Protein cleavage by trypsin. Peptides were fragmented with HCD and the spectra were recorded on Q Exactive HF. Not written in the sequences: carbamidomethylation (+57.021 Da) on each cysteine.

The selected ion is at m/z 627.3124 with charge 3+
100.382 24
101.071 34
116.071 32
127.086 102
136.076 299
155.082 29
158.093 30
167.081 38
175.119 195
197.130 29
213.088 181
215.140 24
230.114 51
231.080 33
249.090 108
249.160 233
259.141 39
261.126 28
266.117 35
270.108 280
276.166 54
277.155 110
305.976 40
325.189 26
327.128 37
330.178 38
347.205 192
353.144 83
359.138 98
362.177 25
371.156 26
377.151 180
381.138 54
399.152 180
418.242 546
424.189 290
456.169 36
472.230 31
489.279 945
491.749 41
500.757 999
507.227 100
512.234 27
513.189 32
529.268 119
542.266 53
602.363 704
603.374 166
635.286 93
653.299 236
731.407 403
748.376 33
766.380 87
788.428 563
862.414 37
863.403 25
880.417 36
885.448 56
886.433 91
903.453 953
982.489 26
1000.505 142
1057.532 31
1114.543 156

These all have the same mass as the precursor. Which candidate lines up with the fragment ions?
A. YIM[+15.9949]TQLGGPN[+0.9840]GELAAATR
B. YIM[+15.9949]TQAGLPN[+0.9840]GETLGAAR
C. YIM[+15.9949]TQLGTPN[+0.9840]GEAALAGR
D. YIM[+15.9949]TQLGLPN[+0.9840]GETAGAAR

Choose A, YIM[+15.9949]TQLGGPN[+0.9840]GELAAATR. Matched b and y ions per candidate: 19 for A, 4 for B, 8 for C and 8 for D.

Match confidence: 99%
Fragment ions: imm. Q = 101.071 | internal GP-CO = 127.086 | imm. Y = 136.076 | internal GP = 155.082 | y1-NH3 = 158.093 | y1 = 175.119 | internal PN[+0.9840] = 213.088 | internal TQ = 230.114 | internal M[+15.9949]T-H2O = 231.080 | internal M[+15.9949]T = 249.090 | a2 = 249.160 | b2-H2O = 259.141 | internal IM[+15.9949] = 261.126 | internal GPN[+0.9840] = 270.108 | y2 = 276.166 | b2 = 277.155 | internal LGGP = 325.189 | internal GGPN[+0.9840] = 327.128 | y3-NH3 = 330.178 | y3 = 347.205 | internal M[+15.9949]TQ-H2O = 359.138 | internal IM[+15.9949]T = 362.177 | internal M[+15.9949]TQ = 377.151 | internal PN[+0.9840]GE = 399.152 | y4 = 418.242 | b3 = 424.189 | y5 = 489.279 | y10-H2O 2+ = 491.749 | y10 2+ = 500.757 | b4-H2O = 507.227 | internal PN[+0.9840]GEL = 512.234 | y11 2+ = 529.268 | y6 = 602.363 | b5-H2O = 635.286 | b5 = 653.299 | y7 = 731.407 | b6-H2O = 748.376 | b6 = 766.380 | y8 = 788.428 | b8-H2O = 862.414 | b8-NH3 = 863.403 | b8 = 880.417 | y9-H2O = 885.448 | y9-NH3 = 886.433 | y9 = 903.453 | y10-H2O = 982.489 | y10 = 1000.505 | y11 = 1057.532 | y12 = 1114.543